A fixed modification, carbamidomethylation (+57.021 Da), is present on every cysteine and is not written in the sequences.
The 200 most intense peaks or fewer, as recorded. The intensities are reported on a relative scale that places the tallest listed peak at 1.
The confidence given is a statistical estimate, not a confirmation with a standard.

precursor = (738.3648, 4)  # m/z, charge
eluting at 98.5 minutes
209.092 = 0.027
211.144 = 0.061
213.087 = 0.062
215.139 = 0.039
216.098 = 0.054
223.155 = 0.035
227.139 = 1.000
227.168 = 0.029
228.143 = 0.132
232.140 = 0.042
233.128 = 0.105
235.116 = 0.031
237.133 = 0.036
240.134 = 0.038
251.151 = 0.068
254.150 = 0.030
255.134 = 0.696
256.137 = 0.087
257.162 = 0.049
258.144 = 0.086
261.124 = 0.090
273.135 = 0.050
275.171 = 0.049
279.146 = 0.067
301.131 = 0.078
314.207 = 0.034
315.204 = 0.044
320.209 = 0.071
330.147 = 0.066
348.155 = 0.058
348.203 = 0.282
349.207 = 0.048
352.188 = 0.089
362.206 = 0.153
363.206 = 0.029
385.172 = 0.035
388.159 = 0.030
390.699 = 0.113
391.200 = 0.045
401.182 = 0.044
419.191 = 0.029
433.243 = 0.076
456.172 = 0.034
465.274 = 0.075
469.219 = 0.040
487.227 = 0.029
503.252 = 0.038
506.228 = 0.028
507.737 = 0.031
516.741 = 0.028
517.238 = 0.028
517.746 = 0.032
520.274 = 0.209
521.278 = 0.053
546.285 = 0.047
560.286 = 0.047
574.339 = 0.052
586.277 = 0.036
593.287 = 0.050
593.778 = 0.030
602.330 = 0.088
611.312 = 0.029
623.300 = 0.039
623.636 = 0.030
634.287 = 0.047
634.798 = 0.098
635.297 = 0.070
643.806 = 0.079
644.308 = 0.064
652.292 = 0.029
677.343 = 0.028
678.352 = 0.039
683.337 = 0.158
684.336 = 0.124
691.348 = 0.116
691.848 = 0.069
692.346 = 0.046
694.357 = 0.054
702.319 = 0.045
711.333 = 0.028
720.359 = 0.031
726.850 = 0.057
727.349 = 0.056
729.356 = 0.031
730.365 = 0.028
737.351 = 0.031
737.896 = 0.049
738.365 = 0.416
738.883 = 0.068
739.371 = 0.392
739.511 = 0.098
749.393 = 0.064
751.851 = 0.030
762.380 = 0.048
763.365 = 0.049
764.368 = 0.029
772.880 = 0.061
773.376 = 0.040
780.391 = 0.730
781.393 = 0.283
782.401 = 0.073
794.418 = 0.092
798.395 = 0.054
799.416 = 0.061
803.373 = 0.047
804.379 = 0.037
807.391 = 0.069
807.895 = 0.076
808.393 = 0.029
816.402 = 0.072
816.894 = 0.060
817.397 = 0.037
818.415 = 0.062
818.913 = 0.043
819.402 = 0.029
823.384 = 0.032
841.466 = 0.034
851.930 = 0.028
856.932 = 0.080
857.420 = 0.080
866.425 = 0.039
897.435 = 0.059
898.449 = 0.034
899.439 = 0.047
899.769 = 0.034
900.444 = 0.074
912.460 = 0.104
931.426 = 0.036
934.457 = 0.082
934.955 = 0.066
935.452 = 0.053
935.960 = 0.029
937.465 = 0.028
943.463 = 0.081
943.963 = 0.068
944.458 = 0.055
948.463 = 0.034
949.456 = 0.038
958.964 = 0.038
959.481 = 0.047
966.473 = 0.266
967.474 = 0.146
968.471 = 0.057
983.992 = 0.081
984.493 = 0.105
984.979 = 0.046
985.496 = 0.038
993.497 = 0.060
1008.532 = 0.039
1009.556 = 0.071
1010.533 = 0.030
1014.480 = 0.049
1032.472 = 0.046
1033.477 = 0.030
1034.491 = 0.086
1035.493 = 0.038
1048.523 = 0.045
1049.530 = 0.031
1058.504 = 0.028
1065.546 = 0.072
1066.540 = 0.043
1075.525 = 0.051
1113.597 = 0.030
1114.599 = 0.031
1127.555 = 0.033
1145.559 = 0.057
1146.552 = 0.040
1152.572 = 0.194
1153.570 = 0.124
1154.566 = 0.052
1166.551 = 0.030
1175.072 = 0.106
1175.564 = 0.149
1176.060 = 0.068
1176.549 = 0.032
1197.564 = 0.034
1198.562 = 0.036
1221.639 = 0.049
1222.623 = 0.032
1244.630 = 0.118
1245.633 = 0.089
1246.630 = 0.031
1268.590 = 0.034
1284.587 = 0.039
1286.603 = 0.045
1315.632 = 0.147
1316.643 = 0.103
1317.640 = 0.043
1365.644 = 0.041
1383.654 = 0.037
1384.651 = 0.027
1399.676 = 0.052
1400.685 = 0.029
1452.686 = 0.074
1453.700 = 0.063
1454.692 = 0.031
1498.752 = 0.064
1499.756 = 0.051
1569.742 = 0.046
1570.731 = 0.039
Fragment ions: 275.17 y2, 362.21 y3, 433.24 y4, 520.27 y5, 683.34 y6, 780.39 y7, 390.70 y7^2, 966.47 y8, 1065.55 y9, 1152.57 y10, 1315.63 y11, 1452.69 y12, 726.85 y12^2, 1175.07 y20^2, 899.44 y23^3, 255.13 b2, 352.19 b3, 465.27 b4, 602.33 b5, 593.29 b10^2, 1286.60 b11, 643.81 b11^2, 1399.68 b12, 1498.75 b13, 818.42 b14^2, 943.46 b16^2, 257.16 y2-H2O, 258.14 y2-NH3, 503.25 y5-NH3, 762.38 y7-H2O, 763.37 y7-NH3, 948.46 y8-H2O, 949.46 y8-NH3, 1048.52 y9-NH3, 1166.55 y20-NH3^2, 1268.59 b11-H2O, 634.80 b11-H2O^2, 691.35 b12-H2O^2, 934.46 b16-H2O^2, 983.99 b17-H2O^2, 227.14 a2, 574.34 a5, 738.37 precursor^4, 211.14 int PL, 213.09 int PD, 215.14 int TL, 216.10 int SQ, 223.16 int LH-CO, 233.13 int PY-CO, 251.15 int LH, 261.12 int PY, 273.14 int HY-CO, 301.13 int HY, 314.21 int TLV, 330.15 int PYS-H2O, 348.16 int PYS, 348.20 int PLH, 419.19 int PYSA, 456.17 int PDQD, 506.23 int PYSAS, 560.29 int PLHPD, 634.29 int PYSASQ, 228.14 a2 iso1, 256.14 b2 iso1, 349.21 int PLH iso1, 363.21 y3 iso1, 391.20 y7^2 iso1, 521.28 y5 iso1, 635.30 b11-H2O^2 iso1, 644.31 b11^2 iso1, 684.34 y6 iso1, 691.85 b12-H2O^2 iso1, 692.35 b12-H2O^2 iso2, 727.35 y12^2 iso1, 764.37 y7-NH3 iso1, 781.39 y7 iso1, 782.40 y7 iso2, 818.91 b14^2 iso1, 899.77 y23^3 iso1, 934.96 b16-H2O^2 iso1, 935.45 b16-H2O^2 iso2, 935.96 b16-H2O^2 iso3, 943.96 b16^2 iso1, 944.46 b16^2 iso2, 967.47 y8 iso1, 968.47 y8 iso2, 984.49 b17-H2O^2 iso1, 1049.53 y9-NH3 iso1, 1153.57 y10 iso1, 1154.57 y10 iso2, 1175.56 y20^2 iso1, 1176.06 y20^2 iso2, 1316.64 y11 iso1, 1317.64 y11 iso2, 1400.69 b12 iso1, 1453.70 y12 iso1, 1454.69 y12 iso2, 1499.76 b13 iso1
Candidates, best first: {"[+26.0157]-VEPLHPDQDQTLVHYSVWPYSASQK": "high, 85%", "anything else": "very low, 15%"}
PTMs: an acetaldehyde adduct on the N-terminus
Error: +0.1 ppm
Cleavages seen: 18 of 24
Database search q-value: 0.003
Residues the ladder does not order: V1-E2, P6-Q10, Q24-K25

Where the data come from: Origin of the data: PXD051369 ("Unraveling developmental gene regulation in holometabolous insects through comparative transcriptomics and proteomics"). Derived from Bombyx mori. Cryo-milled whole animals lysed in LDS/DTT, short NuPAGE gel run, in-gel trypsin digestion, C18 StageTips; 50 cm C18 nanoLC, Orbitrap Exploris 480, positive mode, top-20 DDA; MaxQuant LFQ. Sample conditions: material: whole animal; time: egg, freshly laid (white); stage: egg. enzyme=trypsin. Recorded with HCD fragmentation (instrument: Orbitrap Exploris 480).